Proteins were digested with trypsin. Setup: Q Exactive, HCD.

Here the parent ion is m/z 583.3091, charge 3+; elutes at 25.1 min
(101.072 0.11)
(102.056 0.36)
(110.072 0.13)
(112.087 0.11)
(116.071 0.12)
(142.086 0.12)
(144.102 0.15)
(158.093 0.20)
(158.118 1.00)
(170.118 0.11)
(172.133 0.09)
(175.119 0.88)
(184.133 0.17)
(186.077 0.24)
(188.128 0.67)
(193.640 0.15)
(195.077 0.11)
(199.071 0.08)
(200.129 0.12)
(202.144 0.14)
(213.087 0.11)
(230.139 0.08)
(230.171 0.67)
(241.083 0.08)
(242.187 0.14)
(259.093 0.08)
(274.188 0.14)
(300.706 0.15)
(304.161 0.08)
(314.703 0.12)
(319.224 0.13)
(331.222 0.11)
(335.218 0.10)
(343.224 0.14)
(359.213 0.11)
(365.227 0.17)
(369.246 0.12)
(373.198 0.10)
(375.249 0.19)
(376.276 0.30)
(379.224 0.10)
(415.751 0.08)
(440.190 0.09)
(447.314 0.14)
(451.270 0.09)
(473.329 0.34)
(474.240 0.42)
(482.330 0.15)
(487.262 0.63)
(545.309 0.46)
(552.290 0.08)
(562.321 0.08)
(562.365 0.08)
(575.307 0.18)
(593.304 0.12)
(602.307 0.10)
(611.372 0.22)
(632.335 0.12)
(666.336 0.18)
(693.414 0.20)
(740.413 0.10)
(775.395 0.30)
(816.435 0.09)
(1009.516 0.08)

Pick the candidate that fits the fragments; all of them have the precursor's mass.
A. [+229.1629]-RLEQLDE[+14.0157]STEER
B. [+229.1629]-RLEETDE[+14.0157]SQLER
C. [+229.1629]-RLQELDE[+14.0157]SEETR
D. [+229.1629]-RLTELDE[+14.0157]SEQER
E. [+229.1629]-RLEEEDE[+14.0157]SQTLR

Option B, [+229.1629]-RLEETDE[+14.0157]SQLER. b and y ions that find a matching peak: 5 for A, 11 for B, 3 for C, 5 for D and 4 for E.

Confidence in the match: probable, 90%
Ion assignments: [(175.119, "y1"), (230.171, "intact tag"), (487.262, "b6(2+)"), (545.309, "y4"), (102.056, "immonium E"), (775.395, "y6"), (611.372, "b3-NH3"), (158.093, "y1-NH3"), (666.336, "b9(2+)"), (482.330, "b2-NH3"), (193.640, "b1(2+)"), (593.304, "b8-H2O(2+)"), (632.335, "y5"), (314.703, "b3(2+)"), (101.072, "immonium Q"), (112.087, "immonium R-NH3"), (602.307, "b8(2+)"), (740.413, "b4-NH3"), (379.224, "b4(2+)"), (304.161, "y2")]